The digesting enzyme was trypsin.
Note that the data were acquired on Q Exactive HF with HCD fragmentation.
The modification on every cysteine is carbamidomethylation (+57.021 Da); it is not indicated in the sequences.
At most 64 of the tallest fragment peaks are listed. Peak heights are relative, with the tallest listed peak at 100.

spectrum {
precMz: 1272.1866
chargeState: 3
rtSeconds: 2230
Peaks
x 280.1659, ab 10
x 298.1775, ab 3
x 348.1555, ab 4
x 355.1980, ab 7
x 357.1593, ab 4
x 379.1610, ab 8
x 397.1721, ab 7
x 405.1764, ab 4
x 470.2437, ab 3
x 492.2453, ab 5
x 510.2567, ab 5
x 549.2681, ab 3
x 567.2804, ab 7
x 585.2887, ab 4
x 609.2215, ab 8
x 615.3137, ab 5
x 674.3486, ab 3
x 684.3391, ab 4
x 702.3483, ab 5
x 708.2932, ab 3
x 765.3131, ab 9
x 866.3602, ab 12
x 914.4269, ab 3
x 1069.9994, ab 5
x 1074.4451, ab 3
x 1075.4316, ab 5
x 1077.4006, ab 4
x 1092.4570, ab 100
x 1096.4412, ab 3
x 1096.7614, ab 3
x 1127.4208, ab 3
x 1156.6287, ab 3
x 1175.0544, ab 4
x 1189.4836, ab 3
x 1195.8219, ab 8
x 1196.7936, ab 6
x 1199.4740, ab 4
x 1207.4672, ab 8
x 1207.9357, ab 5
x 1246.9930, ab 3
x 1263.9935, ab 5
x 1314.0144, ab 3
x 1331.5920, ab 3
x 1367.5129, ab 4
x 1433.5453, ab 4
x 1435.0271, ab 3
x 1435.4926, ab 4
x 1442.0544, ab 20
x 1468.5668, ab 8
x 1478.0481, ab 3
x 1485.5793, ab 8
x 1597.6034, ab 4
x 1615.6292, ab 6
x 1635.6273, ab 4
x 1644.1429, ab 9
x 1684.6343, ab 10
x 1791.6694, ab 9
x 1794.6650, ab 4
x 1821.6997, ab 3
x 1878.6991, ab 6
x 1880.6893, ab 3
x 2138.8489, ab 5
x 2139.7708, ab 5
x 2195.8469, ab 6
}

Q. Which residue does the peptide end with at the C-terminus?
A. R = arginine.

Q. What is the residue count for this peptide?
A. Peptide length = 33 residues.

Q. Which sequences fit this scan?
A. {"ETPSLGPYSPCVLCTCNGHSETCDPETGVCNCR": "99%"}

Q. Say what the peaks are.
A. 1092.4570 is y9, 1442.0544 is y24 2+, 866.3602 is y7, 280.1659 is int PSL-H2O, 1684.6343 is y14, 1644.1429 is y28 2+, 765.3131 is y6, 1485.5793 is y25 2+, 609.2215 is y4, 1468.5668 is y12, 355.1980 is int PSLG, 397.1721 is b4-H2O, 567.2804 is b6-H2O, 1615.6292 is y27 2+, 1878.6991 is y16, 1263.9935 is y21 2+, 1075.4316 is y9-NH3, 615.3137 is int PSLGPY, 510.2567 is b5-H2O, 1597.6034 is y13, 1367.5129 is y11, 1433.5453 is y24-NH3 2+, 348.1555 is int PYS, 357.1593 is int PCV, 585.2887 is b6, 1635.6273 is y28-NH3 2+, 405.1764 is int GPYS, 298.1775 is int PSL, 1127.4208 is y19 2+, 1189.4836 is y10-H2O, 1074.4451 is y9-H2O, 708.2932 is y5, 470.2437 is int PCVL, 1821.6997 is y15, 914.4269 is b9-H2O

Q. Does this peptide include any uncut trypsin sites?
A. No.

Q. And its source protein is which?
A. Laminin subunit gamma-1 (A0A8D1DTR8), residues 710 to 742; the same sequence is also encoded elsewhere (other genes: 3).

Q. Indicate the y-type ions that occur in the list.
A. y4, y5, y6, y7, y9, y11, y12, y13, y14, y15, y16, y19, y21, y24, y25, y27 and y28.

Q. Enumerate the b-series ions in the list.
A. b6.